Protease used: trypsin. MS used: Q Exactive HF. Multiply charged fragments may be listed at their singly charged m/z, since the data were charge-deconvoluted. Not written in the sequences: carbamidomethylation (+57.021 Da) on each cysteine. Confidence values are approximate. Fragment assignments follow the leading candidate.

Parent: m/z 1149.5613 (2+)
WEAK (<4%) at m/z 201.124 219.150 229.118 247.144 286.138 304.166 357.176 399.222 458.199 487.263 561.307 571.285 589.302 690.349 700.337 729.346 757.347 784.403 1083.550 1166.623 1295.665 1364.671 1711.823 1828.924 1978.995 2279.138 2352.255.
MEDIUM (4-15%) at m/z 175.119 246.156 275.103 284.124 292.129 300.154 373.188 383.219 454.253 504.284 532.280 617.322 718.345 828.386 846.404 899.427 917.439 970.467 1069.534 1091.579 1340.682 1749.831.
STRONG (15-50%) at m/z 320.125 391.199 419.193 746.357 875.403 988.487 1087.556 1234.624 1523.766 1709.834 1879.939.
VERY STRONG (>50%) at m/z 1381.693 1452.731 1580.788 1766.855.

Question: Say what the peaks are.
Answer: y1 175.119, y2 246.156, y3 383.219, y4 454.253, y5 617.322, y6 746.357, y7 875.403, y8 988.487, y9 1087.556, y10 1234.624, y11 1381.693, y12 1452.731, y13 1523.766, y14 1580.788, y15 1709.834, y16 1766.855, y17 1879.939, y18 1978.995, b3 320.125, b4 419.193, b5 532.280, b6 589.302, b7 718.345, b9 846.404, b10 917.439, y11-NH3 1364.671, y16-NH3 1749.831, b6-H2O 571.285, b7-H2O 700.337, b8-H2O 757.347, b9-H2O 828.386, b10-H2O 899.427, a3 292.129, a4 391.199, a5 504.284, a6 561.307, a7 690.349, int FV-CO 219.150, int FV 247.144, int LGE 300.154, int GFV 304.166, int LGEG 357.176, int VLGE 399.222

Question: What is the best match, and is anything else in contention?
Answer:
- N[Deamidated]GFVLGEGAAFFVLEEYAHAR: 0.98

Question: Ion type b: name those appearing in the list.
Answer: b3, b4, b5, b6, b7, b9 and b10.